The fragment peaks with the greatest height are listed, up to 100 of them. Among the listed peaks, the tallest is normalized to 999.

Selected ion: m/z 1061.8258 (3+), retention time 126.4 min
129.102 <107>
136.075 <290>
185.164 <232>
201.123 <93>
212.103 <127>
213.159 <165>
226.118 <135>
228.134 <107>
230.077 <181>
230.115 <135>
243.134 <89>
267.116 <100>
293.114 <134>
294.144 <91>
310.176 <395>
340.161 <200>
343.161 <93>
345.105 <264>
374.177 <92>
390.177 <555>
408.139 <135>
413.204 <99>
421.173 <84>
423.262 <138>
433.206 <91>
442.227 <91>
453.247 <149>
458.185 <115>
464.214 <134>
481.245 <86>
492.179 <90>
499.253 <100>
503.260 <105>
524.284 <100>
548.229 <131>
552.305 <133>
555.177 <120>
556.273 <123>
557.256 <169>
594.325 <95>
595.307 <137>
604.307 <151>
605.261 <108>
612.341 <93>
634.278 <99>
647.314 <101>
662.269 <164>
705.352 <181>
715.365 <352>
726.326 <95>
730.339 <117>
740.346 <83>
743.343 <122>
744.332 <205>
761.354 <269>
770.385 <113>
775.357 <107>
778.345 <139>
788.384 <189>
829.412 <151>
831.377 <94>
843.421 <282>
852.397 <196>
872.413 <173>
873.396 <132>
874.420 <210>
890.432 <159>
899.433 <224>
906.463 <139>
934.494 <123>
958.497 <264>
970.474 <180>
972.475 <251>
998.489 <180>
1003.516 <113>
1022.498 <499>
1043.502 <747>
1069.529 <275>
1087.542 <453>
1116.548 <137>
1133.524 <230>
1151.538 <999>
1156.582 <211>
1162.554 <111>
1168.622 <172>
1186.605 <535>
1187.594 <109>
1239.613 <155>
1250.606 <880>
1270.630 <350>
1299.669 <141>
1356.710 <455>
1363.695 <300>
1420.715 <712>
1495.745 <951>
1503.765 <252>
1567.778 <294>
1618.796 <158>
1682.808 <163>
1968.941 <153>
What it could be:
#1 QTVTSLMEIM[Oxidation]YEDMPQNLAEQYEIYK (50%)
#2 QTVTSLMEIMYEDM[Oxidation]PQNLAEQYEIYK (45%)
Source protein: Pyruvate dehydrogenase E1 component subunit alpha (pdhA, P60089) | Species: Staphylococcus aureus | Precursor neutral mass: 3182.456 Da
Assigned peaks (best match): 310.176 y2 | 423.262 y3 | 552.305 y4 | 715.365 y5 | 843.421 y6 | 972.475 y7 | 1043.502 y8 | 1156.582 y9 | 1270.630 y10 | 1495.745 y12 | 230.115 b2 | 890.432 b8 | 1003.516 b9 | 129.102 y1-H2O | 212.103 b2-H2O | 413.204 b4-NH3 | 499.253 b5-H2O | 612.341 b6-H2O | 872.413 b8-H2O | 873.396 b8-NH3 | 1133.524 b10-NH3 | 340.161 int(PQN) | 374.177 int(LME) | 408.139 int(YED) | 421.173 int(EQY) | 442.227 int(LAEQ) | 453.247 int(PQNL) | 524.284 int(PQNLA) | 555.177 int(M[Oxidation]YED) | 136.075 imm(Y)

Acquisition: The sample was taken from Staphylococcus aureus. Proteins were digested with trypsin. Spectrometer: Orbitrap Fusion Lumos.